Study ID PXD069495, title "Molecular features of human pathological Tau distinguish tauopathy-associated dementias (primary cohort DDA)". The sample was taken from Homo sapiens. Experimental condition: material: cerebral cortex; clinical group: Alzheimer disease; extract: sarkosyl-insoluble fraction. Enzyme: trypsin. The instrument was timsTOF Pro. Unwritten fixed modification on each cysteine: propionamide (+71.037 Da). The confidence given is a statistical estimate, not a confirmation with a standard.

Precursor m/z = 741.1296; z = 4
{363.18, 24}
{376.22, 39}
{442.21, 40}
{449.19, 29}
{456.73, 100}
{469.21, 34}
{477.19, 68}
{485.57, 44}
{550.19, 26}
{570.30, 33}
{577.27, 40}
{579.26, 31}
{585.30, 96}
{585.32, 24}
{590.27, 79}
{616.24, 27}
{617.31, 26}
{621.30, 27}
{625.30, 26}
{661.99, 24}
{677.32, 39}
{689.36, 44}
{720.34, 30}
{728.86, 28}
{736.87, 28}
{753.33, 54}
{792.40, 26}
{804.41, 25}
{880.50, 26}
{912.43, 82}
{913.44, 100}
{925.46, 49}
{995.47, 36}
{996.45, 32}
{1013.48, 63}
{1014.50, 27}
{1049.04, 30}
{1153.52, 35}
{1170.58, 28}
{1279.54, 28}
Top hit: SDHHIYLEGTLLKPNMVTPGHACTQK
Posterior probability: 0.90
Mods: only the fixed ones
Calculated monoisotopic mass: 2960.4637 Da
Precursor mass error: +8.6 ppm
Matched intensity: 54%
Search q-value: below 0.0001
Source protein: Fructose-bisphosphate aldolase A (ALDOA, P04075)
Location: 218-243
Taxon: Homo sapiens
Order not shown by the fragments: S1-H4, L7-E8, G9-T10, L11-K13, P14-M16, P19-H21, A22-C23, T24-K26
Interpreted peaks: int. PGHA = 363.18, y3 = 376.22, int. PNMV = 442.21, a4 = 449.19, y8++ = 456.73, b4 = 477.19, y13+++ = 485.57, b10++ = 577.27, b5 = 590.27, b16+++ = 617.31, y5 = 621.30, precursor-NH3++++ = 736.87, b6 = 753.33, y8 = 912.43, b16++ = 925.46, b8 = 995.47, y9-NH3 = 996.45, y9 = 1013.48, b10 = 1153.52